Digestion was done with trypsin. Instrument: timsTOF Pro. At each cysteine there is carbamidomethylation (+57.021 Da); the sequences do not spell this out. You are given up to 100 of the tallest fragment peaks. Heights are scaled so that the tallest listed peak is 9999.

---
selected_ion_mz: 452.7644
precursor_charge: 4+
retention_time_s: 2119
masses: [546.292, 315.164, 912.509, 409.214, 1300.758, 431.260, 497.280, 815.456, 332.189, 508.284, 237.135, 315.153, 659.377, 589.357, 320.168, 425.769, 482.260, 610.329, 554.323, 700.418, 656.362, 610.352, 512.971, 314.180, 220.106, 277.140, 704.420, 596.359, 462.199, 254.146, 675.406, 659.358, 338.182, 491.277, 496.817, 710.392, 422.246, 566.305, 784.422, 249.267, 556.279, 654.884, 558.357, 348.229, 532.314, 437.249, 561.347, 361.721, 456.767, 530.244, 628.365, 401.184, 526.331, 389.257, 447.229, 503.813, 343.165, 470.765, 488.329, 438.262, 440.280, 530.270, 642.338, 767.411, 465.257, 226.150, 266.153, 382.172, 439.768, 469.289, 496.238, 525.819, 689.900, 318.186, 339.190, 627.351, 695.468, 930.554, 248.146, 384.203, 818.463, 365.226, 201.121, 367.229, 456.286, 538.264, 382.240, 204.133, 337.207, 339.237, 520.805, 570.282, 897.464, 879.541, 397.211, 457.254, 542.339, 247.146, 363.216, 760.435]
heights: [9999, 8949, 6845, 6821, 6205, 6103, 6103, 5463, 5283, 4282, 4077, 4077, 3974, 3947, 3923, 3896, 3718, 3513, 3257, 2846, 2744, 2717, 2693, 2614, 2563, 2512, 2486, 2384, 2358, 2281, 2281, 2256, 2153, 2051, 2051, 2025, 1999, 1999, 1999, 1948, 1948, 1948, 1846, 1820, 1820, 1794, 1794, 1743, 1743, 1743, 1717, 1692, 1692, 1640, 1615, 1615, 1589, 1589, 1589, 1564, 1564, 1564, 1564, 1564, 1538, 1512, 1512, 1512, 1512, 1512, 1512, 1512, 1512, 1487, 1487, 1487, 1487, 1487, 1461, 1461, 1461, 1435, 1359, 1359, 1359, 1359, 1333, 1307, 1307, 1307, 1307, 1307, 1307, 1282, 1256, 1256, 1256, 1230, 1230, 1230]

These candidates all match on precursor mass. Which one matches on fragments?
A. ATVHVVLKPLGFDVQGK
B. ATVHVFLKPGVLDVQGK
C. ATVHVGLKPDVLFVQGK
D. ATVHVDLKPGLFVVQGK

Final answer: B, ATVHVFLKPGVLDVQGK. Ion types: b and y; matched: 10 for A, 14 for B, 8 for C and 8 for D.

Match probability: 99%
Peak labels: {"y2": 204.133, "y3": 332.189, "y4": 431.260, "y5": 546.292, "y6": 659.377, "y8": 815.456, "y9": 912.509, "y9^2": 456.767, "y10^2": 520.805, "y12": 1300.758, "y13^2": 700.418, "y14^3": 512.971, "b4": 409.214, "b5": 508.284, "y3-H2O": 314.180, "y3-NH3": 315.164, "y6-NH3": 642.338, "y14-NH3^2": 760.435, "b3-H2O": 254.146, "b8-H2O^2": 439.768, "TVH-H2O internal": 320.168, "TVH internal": 338.182, "LKP internal": 339.237, "PGVL internal": 367.229, "KPGV internal": 382.240, "HVF internal": 384.203, "TVHV internal": 437.249, "PGVLD internal": 482.260}